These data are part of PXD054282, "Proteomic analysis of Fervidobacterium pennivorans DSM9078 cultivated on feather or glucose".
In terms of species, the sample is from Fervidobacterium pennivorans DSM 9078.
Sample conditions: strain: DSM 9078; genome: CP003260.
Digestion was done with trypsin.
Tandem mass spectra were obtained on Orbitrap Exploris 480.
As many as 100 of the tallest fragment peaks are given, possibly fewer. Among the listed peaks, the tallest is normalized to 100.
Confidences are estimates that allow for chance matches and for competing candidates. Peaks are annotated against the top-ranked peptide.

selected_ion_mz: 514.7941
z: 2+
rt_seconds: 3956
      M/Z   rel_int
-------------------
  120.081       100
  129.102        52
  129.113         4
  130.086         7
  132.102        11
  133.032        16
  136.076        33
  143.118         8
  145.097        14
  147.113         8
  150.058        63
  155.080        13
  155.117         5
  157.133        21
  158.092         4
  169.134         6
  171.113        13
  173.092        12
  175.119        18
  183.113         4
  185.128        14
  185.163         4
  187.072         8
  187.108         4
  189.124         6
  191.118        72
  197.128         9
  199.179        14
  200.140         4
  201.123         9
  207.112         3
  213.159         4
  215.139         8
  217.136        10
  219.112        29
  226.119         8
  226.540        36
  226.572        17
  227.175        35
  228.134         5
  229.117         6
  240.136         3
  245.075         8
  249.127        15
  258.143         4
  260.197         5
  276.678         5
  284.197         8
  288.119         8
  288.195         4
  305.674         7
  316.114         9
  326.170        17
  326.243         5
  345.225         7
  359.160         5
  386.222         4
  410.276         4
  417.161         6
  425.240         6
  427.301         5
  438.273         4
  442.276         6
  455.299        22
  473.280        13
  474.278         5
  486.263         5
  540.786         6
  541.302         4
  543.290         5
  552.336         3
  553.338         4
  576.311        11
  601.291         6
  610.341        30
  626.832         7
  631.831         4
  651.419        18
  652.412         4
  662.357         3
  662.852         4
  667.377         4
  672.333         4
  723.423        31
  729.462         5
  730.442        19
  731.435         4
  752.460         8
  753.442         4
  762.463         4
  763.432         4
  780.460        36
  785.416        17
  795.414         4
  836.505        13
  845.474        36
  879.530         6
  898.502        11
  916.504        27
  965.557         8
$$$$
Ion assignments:
- 150.058: y1
- 780.460: b7
- 455.299: b4
- 651.419: b6
- 249.127: y2
- 879.530: b8
- 276.678: b5++
- 427.301: a4
- 438.273: b4-NH3
- 763.432: b7-NH3
Interpretation: KVNLPVEVM
Reliability: moderate
Measured neutral mass: 1027.574 Da